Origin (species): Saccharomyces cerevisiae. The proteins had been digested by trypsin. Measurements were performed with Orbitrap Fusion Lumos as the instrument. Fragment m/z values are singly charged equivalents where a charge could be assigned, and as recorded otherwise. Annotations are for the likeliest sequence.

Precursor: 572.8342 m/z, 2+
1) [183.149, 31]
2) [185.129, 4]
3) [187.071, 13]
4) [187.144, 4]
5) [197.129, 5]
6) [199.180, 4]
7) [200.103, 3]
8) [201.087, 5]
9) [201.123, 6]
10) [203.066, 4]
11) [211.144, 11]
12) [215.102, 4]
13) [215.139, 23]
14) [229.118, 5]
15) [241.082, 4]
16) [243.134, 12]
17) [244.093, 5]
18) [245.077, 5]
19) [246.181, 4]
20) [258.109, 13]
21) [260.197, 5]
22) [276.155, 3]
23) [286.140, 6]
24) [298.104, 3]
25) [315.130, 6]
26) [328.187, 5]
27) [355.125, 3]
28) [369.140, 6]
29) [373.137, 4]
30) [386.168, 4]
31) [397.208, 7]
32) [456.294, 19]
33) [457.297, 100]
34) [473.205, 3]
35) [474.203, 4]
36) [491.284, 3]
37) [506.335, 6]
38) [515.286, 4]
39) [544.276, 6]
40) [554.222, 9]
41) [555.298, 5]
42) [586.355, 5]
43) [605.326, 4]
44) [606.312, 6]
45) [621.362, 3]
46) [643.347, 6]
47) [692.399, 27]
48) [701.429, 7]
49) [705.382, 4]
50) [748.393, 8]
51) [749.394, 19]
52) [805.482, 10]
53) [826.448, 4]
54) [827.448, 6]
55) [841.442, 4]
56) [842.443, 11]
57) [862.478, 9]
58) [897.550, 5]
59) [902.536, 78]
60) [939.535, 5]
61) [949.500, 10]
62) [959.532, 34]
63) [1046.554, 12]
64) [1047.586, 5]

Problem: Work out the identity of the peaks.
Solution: 260.20 y2; 506.34 y4; 621.36 y5; 692.40 y6; 805.48 y7; 902.54 y8; 243.13 b2; 215.14 a2; 397.21 internal PIAD; 544.28 internal PIADF; 643.35 internal PIADFV

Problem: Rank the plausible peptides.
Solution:
1. IEPIADFVIK - 0.99

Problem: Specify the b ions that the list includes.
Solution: b2.

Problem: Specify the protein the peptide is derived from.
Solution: Protein interacting with Hsp90 1 (PIH1, P38768), residues 32 to 41.

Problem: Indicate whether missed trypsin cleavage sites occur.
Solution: Missed cleavages: none.

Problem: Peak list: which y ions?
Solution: y2, y4, y5, y6, y7 and y8.